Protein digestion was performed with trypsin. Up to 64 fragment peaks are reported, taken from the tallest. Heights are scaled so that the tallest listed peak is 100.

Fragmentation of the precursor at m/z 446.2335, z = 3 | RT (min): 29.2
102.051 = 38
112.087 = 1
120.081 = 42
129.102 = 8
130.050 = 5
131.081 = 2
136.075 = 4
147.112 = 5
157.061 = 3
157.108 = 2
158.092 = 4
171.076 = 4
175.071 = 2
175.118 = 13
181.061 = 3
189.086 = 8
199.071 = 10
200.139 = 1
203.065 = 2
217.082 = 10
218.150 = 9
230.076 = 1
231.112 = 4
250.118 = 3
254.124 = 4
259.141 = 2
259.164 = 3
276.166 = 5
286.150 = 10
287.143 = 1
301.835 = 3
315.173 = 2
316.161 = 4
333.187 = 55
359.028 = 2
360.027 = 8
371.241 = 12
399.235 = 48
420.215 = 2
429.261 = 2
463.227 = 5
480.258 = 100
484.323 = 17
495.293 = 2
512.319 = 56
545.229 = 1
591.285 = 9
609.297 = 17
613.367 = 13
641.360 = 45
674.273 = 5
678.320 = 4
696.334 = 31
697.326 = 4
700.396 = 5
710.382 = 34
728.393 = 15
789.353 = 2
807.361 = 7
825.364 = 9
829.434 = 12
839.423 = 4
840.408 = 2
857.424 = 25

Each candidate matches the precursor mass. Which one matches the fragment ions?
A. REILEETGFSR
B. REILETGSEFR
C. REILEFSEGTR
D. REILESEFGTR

D fits best.

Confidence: 0.99
Peaks accounted for:
imm. R-NH3	112.087
imm. F	120.081
y1-H2O	157.108
y1-NH3	158.092
y1	175.118
internal ES-CO	189.086
internal ES-H2O	199.071
internal ES	217.082
y2-NH3	259.141
y2	276.166
b2	286.150
y3-H2O	315.173
y3-NH3	316.161
y3	333.187
a3	371.241
b3	399.235
b7-H2O 2+	420.215
y4-NH3	463.227
y4	480.258
a4	484.323
b4-NH3	495.293
b4	512.319
y5-H2O	591.285
y5	609.297
a5	613.367
b5	641.360
y6-H2O	678.320
y6	696.334
a6	700.396
b6-H2O	710.382
b6	728.393
y7-H2O	807.361
y7	825.364
b7-H2O	839.423
b7-NH3	840.408